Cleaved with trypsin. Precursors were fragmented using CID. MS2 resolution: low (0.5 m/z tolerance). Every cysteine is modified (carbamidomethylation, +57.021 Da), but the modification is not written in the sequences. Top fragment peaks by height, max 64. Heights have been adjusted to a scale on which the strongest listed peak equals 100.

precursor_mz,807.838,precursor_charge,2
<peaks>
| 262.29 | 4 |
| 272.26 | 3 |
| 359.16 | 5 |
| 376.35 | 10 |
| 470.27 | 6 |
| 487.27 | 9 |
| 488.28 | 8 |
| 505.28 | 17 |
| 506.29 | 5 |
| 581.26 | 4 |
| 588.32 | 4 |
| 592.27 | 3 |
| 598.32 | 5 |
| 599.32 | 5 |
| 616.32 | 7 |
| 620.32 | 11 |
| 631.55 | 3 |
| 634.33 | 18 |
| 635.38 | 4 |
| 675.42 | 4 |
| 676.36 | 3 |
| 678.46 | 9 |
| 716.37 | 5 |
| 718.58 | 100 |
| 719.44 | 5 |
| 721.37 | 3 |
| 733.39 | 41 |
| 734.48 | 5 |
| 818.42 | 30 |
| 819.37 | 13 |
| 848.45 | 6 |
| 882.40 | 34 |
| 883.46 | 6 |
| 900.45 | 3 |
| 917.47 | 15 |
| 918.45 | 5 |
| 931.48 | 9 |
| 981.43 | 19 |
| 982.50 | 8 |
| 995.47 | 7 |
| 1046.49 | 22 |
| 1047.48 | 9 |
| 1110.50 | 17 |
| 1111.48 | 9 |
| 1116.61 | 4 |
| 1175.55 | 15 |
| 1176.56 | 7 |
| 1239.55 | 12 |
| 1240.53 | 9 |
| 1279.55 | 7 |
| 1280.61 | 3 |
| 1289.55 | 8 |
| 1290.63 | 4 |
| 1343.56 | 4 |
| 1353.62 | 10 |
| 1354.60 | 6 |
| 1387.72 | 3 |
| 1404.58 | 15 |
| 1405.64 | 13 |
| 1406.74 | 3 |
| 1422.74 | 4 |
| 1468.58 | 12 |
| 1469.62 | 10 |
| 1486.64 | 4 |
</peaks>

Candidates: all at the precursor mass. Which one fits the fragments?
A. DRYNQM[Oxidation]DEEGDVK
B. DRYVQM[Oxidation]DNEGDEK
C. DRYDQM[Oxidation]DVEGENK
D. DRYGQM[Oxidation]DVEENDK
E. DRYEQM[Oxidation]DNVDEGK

D, which is DRYGQM[Oxidation]DVEENDK.

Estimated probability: 0.99
Matched peaks: 262.29 -> y2, 272.26 -> b2, 359.16 -> y3-NH3, 376.35 -> y3, 487.27 -> y4-H2O, 505.28 -> y4, 506.29 -> y4 iso1, 592.27 -> a5, 616.32 -> y5-H2O, 620.32 -> b5, 634.33 -> y5, 635.38 -> y5 iso1, 716.37 -> y6-NH3, 733.39 -> y6, 734.48 -> y6 iso1, 848.45 -> y7, 882.40 -> b7, 883.46 -> b7 iso1, 981.43 -> b8, 982.50 -> b8 iso1, 995.47 -> y8, 1110.50 -> b9, 1111.48 -> b9 iso1, 1239.55 -> b10, 1240.53 -> b10 iso1, 1343.56 -> y11, 1353.62 -> b11, 1354.60 -> b11 iso1, 1468.58 -> b12, 1469.62 -> b12 iso1